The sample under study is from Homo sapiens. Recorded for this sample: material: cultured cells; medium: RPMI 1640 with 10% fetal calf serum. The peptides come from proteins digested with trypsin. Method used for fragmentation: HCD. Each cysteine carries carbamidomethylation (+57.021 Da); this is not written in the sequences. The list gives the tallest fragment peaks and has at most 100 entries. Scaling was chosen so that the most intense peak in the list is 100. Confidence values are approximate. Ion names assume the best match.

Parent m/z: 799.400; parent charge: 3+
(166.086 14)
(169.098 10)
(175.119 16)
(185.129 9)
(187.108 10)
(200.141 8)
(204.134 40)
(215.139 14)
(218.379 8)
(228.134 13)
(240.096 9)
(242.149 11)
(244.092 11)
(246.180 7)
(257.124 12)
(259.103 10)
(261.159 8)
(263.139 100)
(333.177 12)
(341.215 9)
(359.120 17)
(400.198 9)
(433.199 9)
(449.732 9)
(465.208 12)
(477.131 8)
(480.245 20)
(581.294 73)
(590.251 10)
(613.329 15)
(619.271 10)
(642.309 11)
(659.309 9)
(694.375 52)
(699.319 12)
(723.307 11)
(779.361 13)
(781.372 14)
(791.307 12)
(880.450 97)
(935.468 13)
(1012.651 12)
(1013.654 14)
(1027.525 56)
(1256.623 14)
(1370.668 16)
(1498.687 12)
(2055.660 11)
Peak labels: 880.45 y7, 581.29 y5, 1027.53 y8, 694.38 y6, 204.13 y2, 480.25 y4, 359.12 internal QDD, 1370.67 y11, 613.33 b6, 215.14 internal LT, 228.13 internal QV, 257.12 b2, 333.18 y3, 244.09 internal QD, 187.11 y2-NH3, 240.10 b2-NH3, 261.16 internal LF, 200.14 internal QV-CO
Likeliest peptide: QQVSGLEGVQDDLFWLTFEGK
Confidence in the match: 99%
PTMs: none; Chemical formula: C109H162N26O35; Share of listed intensity explained: 53%; Bond coverage: 10 of 20; Protein: Ubiquitin-like protein ISG15 (ISG15, P05161); Protein's organism: Homo sapiens; Measured neutral mass: 2395.178 Da